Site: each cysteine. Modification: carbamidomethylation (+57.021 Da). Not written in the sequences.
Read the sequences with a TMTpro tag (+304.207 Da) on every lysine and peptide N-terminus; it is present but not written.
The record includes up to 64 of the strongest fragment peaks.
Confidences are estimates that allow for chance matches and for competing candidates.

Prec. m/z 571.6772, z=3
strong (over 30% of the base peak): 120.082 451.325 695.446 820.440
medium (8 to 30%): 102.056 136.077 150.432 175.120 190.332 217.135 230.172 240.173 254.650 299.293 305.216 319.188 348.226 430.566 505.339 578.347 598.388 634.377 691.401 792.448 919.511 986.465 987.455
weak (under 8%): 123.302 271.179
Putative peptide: SLEGEVVPFK
Probability: 99%
Mods: only the fixed ones
Formula: C67[13C]14H131N13[15N]4O22
Precursor mass error: +5.4 ppm
Share of listed intensity explained: 69%
Protein: Cytoplasmic dynein 2 heavy chain 1 (Dync2h1, Q45VK7)
Location: 1478-1487
Taxon: Mus musculus
Measured neutral mass: 1712.010 Da
Matched peaks: b5 (820.440), y1 (451.325), y3 (695.446), immonium F (120.082), y2 (598.388), b6 (919.511), b4 (691.401), a5 (792.448), b3 (634.377), immonium E (102.056), b2 (505.339), y3^2 (348.226), intact tag (305.216)

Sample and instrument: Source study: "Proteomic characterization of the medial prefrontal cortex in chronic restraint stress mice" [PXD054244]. Taxon: Mus musculus. Recorded for this sample: material: medial prefrontal cortex. Cleavage enzyme: trypsin. The mass spectrometer used for acquisition was Orbitrap Fusion Lumos.